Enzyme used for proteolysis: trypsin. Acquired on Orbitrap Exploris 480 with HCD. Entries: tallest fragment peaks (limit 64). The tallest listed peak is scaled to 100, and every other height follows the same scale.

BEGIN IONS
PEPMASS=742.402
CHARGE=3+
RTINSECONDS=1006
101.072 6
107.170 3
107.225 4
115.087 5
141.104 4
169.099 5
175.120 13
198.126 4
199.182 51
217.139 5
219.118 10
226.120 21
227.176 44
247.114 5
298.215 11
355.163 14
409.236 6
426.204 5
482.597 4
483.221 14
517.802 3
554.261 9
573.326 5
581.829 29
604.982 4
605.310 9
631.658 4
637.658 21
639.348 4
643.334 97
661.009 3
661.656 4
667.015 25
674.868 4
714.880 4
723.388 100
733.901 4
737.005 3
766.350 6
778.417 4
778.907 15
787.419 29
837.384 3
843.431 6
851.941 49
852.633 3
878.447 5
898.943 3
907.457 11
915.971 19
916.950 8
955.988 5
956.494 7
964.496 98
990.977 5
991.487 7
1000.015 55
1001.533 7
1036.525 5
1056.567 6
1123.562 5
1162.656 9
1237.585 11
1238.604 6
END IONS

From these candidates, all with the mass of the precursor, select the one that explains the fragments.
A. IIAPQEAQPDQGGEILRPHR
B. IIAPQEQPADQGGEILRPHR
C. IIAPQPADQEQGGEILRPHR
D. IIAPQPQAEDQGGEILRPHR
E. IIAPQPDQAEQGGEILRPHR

Result: B, IIAPQEQPADQGGEILRPHR.

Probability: 0.99
Peak identities:
- 175.120: y(1)
- 409.236: y(3)
- 517.802: y(9)^2
- 1162.656: y(10)
- 581.829: y(10)^2
- 639.348: y(11)^2
- 674.868: y(12)^2
- 723.388: y(13)^2
- 787.419: y(14)^2
- 851.941: y(15)^2
- 915.971: y(16)^2
- 964.496: y(17)^2
- 643.334: y(17)^3
- 1000.015: y(18)^2
- 667.015: y(18)^3
- 1056.567: y(19)^2
- 227.176: b(2)
- 298.215: b(3)
- 714.880: y(13)-NH3^2
- 778.417: y(14)-H2O^2
- 778.907: y(14)-NH3^2
- 843.431: y(15)-NH3^2
- 907.457: y(16)-NH3^2
- 955.988: y(17)-NH3^2
- 199.182: a(2)
- 141.104: int AP-CO
- 169.099: int AP
- 198.126: int PQ-CO
- 226.120: int PQ
- 355.163: int PQE
- 426.204: int APQE
- 483.221: int PQEQ
- 101.072: imm Q
- 956.494: y(17)-NH3^2 M+1